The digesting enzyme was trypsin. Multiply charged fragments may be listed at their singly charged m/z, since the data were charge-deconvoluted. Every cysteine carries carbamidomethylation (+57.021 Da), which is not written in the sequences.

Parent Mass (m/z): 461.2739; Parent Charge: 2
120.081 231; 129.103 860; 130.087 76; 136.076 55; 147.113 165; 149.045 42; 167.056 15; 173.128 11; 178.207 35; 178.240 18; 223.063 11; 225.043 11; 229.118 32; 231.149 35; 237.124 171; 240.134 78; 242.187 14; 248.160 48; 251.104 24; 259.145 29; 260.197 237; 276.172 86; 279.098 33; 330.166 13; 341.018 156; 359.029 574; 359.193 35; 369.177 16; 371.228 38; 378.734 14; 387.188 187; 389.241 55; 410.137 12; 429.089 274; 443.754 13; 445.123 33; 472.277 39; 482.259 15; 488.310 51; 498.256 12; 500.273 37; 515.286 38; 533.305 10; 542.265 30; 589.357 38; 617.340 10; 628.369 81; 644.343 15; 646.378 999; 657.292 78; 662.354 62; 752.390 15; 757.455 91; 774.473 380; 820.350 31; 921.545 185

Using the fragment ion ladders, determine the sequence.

With m/z 461.2739 and charge 2+, the precursor has a neutral mass of 920.533 Da.

y ions, from the C-terminus, starting at water plus a proton (19.018):
y1 147.113: +128.095 = K
y2 260.197: +113.084 = L/I
y3 389.241: +129.044 = E
y4 488.310: +99.069 = V
y5 589.357: +101.047 = T
y6 646.378: +57.021 = G
y7 774.473: +128.095 = K
Subtracting the last y ion from MH+: 147.07 = F

b ions, from the N-terminus, starting at a proton (1.007):
b2 276.172: +275.165 = perhaps F + K (order unknown)
b(n) 533.305: +257.133 = perhaps A + W, or E + K, or R + T (order unknown)
b(n) 662.354: +129.049 = E
The whole peptide (MH+ - H2O) lies 241.18 above the last b ion, matching perhaps K + L/I (order unknown)

The spectrum is assigned to FKGTVEIK, calculated mass 920.533 Da. Note that the steps do not separate L from I.

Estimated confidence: firm, 99%
Ions assigned: 120.081: immonium F; 129.103: y1-H2O+; 130.087: y1-NH3+; 147.113: y1+; 229.118: int VE; 242.187: y2-H2O+; 259.145: b2-NH3+; 260.197: y2+; 276.172: b2+; 330.166: int TVE; 371.228: y3-H2O+; 378.734: y7-H2O++; 387.188: int GTVE; 389.241: y3+; 488.310: y4+; 533.305: b5+; 589.357: y5+; 628.369: y6-H2O+; 644.343: b6-H2O+; 646.378: y6+; 662.354: b6+; 757.455: y7-NH3+; 774.473: y7+; 921.545: precursor+